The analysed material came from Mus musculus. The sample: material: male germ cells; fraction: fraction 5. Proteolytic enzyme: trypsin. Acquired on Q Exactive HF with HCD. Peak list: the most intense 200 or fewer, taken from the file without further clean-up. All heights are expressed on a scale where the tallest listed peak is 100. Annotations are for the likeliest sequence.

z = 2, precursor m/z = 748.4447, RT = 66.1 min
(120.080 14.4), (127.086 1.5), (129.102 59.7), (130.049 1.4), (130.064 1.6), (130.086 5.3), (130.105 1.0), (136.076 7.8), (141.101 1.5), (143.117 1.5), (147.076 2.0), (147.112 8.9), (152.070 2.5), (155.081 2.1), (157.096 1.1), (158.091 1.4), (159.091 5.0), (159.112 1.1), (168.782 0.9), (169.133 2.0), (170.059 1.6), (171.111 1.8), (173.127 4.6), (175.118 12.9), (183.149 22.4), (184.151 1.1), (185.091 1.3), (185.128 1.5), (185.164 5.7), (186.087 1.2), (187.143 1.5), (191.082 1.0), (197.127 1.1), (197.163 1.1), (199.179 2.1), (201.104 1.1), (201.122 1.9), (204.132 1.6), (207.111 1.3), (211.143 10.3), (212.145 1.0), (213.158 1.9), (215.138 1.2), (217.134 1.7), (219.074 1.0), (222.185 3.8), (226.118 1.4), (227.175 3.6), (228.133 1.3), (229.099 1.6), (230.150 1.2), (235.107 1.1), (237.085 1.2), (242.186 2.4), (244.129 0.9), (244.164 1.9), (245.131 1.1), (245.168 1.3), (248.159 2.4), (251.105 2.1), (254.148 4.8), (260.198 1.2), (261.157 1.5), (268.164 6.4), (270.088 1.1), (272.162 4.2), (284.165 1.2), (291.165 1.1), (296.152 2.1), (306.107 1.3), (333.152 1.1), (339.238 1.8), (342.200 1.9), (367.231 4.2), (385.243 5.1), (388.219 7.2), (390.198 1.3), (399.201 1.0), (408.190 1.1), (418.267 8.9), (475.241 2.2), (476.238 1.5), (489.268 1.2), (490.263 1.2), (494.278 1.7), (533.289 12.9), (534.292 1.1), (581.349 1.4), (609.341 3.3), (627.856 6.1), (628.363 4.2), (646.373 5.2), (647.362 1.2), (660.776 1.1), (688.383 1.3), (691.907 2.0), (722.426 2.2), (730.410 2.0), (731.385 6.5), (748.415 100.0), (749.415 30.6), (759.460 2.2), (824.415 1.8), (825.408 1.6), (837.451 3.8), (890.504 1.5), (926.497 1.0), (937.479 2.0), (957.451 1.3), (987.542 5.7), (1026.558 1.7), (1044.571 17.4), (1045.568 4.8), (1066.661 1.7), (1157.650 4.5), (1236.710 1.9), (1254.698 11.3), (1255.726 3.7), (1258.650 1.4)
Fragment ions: y1-H2O 129.102 | y1-NH3 130.086 | y1 147.112 | y2-H2O 230.150 | b2 242.186 | y2 248.159 | int. GLT-H2O 254.148 | int. PLG 268.164 | int. GLT 272.162 | b3 339.238 | int. LLN[+0.9840] 342.200 | int. LGPM 399.201 | y4 418.267 | y9 2+ 494.278 | y5 533.289 | y5 isotope 534.292 | int. PLGPML 609.341 | y12 2+ 627.856 | y12 2+ isotope 628.363 | y6 646.373 | y13 2+ 691.907 | y7 759.460 | y8 890.504 | y9 987.542 | y10-H2O 1026.558 | y10 1044.571 | y10 isotope 1045.568 | y11 1157.650 | y12-H2O 1236.710 | y12 1254.698
What it could be:
1. IKPLGPMLLN[+0.9840]GLTK | 0.99
Modified residues: deamidation on N10
Elemental formula: C69H122N16O18S
Share of listed intensity explained: 36%
Bonds covered: 12 of 13
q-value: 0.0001
Taxon: Mus musculus